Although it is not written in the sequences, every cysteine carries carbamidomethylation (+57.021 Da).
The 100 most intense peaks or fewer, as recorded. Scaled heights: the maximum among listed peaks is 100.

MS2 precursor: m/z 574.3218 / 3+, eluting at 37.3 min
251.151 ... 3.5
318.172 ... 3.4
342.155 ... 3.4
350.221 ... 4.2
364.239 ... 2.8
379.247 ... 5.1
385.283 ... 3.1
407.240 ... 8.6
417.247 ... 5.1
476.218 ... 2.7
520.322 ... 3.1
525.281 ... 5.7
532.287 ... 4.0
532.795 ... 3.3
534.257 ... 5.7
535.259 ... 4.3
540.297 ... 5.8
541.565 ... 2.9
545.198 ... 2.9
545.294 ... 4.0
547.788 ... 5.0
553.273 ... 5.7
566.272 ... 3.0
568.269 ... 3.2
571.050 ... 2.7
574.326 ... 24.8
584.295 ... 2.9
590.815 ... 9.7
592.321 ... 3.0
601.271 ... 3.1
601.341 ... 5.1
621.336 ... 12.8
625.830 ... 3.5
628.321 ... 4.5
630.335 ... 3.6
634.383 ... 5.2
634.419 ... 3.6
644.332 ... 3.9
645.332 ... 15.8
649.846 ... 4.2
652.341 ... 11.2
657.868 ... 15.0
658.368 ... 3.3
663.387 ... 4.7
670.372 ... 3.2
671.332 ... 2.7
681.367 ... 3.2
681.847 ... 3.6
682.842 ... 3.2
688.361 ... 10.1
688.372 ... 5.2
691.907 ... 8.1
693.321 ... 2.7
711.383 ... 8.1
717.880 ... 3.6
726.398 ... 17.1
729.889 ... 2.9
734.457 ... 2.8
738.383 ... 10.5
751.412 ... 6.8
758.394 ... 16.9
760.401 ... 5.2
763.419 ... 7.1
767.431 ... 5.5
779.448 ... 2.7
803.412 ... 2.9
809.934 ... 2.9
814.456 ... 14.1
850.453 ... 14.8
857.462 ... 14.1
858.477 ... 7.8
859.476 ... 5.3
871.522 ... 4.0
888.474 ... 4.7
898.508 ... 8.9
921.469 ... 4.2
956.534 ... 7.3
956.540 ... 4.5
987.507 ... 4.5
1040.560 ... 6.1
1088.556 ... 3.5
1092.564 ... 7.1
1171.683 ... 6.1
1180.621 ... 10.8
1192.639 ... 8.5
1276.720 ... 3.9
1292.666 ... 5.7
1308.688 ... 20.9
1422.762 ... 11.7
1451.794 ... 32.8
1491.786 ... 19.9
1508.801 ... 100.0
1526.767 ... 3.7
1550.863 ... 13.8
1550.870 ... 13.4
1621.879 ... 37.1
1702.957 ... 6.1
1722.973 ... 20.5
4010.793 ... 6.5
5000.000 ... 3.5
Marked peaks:
- y4+, 417.25
- y6+, 621.34
- y7+, 758.39
- y8+, 857.46
- y9+, 956.53
- y11+, 1180.62
- y11++, 590.82
- y12+, 1308.69
- y13++, 711.38
- y14+, 1508.80
- y15+, 1621.88
- y14-NH3+, 1491.79
- int(HGF), 342.16
Top hit: VLSIQSHVVHGFVGNK
ID confidence: confident
Monoisotopic mass: 1719.9420 Da
Share of listed intensity explained: 33%
Bond coverage: 10 of 15
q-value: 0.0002
Observed mass: 1719.944 Da
Order not shown by the fragments: S6-H7, G11-F12, V13-K16

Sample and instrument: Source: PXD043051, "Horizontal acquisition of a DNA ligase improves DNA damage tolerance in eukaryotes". The sample is from Adineta vaga. Conditions of this sample: material: whole animal soluble protein extract. Peptides were generated by digestion with trypsin. Spectra were acquired on timsTOF Pro.